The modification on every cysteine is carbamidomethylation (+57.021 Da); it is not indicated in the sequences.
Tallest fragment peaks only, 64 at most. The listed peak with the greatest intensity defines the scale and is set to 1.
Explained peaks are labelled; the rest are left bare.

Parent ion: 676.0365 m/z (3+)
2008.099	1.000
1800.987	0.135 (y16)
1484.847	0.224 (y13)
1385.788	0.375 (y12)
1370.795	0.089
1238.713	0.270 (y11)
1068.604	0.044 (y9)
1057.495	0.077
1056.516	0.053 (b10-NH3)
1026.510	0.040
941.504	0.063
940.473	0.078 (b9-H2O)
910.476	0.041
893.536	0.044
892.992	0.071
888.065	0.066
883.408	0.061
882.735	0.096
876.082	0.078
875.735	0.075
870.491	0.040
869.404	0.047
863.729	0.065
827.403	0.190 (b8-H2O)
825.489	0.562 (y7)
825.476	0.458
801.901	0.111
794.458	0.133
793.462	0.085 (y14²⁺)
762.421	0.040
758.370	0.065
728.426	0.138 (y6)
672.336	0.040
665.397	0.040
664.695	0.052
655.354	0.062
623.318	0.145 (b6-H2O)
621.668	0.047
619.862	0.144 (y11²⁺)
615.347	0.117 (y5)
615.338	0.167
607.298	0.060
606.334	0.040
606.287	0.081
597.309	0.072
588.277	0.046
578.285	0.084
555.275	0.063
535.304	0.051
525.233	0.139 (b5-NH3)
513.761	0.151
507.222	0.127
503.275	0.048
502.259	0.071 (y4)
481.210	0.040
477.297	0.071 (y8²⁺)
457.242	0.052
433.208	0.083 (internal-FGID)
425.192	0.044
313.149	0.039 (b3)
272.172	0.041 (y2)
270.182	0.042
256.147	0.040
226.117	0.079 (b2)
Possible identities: {"QPSQTVFGIDKPLIETPR": "99%"}
Modified residues: none
Formula: C91H148N24O28
Monoisotopic mass: 2025.0895 Da
Precursor error: -0.9 ppm
Explained intensity: 42%
Backbone bonds with an ion: 13 of 17
Source protein: TonB dependent receptor (CCNA_02743, A0A0H3C9W4)
Location: 53-70
Residues whose order the peaks leave open: Q1-P2, G8-I9, E15-T16, P17-R18

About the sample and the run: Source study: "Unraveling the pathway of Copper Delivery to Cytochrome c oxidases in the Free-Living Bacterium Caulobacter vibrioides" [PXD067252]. Sampled organism(s): Caulobacter vibrioides NA1000. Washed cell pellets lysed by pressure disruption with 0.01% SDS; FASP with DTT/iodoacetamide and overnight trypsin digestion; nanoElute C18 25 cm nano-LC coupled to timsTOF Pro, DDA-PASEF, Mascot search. Experimental condition: strain: NA1000; material: whole cells. Proteins were digested with trypsin. The mass spectrometer was timsTOF Pro.